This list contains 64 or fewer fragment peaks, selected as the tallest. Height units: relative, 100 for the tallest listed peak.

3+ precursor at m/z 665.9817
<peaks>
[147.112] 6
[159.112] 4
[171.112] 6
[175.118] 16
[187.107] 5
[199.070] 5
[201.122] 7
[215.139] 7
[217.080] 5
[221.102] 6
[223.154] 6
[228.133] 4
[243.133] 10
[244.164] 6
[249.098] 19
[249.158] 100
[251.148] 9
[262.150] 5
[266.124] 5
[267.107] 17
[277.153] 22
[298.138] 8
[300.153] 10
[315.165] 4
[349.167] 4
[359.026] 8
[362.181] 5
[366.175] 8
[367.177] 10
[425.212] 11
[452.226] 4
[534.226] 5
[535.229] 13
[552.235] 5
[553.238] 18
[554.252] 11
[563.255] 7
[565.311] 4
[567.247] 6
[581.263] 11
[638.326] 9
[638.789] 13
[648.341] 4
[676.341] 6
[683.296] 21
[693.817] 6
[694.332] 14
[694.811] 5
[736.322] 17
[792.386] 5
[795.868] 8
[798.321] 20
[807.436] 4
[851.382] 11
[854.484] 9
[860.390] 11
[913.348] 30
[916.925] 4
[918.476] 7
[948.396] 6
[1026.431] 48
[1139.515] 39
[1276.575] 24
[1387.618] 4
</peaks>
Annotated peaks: {"175.118": "y1", "262.150": "y2", "425.212": "y3", "554.252": "y4", "683.296": "y5", "798.321": "y6", "913.348": "y7", "1026.431": "y8", "1139.515": "y9", "1276.575": "y10", "638.789": "y10^2", "795.868": "y13^2", "860.390": "y14^2", "916.925": "y15^2", "277.153": "b2", "693.817": "y11-H2O^2", "851.382": "y14-H2O^2", "249.158": "a2", "159.112": "int SV-CO", "187.107": "int SV", "199.070": "int ES-H2O", "215.139": "int LE-CO", "217.080": "int ES", "223.154": "int HL-CO", "228.133": "int VQ", "243.133": "int LE", "251.148": "int HL", "266.124": "int QH", "315.165": "int SVQ", "452.226": "int SVQH"}
Best hit: YLESVQHLLDDEEYSR 99%
Theoretical neutral mass: 1994.9222 Da
Precursor mass error: +0.6 ppm
Explained intensity: 63%
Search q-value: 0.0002
Observed mass: 1994.923 Da

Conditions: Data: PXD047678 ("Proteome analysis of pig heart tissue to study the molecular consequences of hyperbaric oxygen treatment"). The sample material stems from Sus scrofa domesticus. The study asks whether oxygen availability controls OXPHOS enzyme assembly and activity in subsarcolemmal and interfibrillar cardiac mitochondria. Piglets were ventilated under normobaric (control) or hyperbaric hyperoxic (HBO) conditions for 240 min. This dataset is a full tissue proteome of heart tissue, split into a Triton-insoluble myofilament pellet and a soluble supernatant, used to check for general tissue remodeling. Experimental condition: material: heart tissue (left ventricle); treatment: control (normobaric ventilation); extract: Triton X-100 insoluble pellet (myofilaments). The proteins underwent trypsin digestion. MS instrument: Q Exactive | fragmentation: HCD.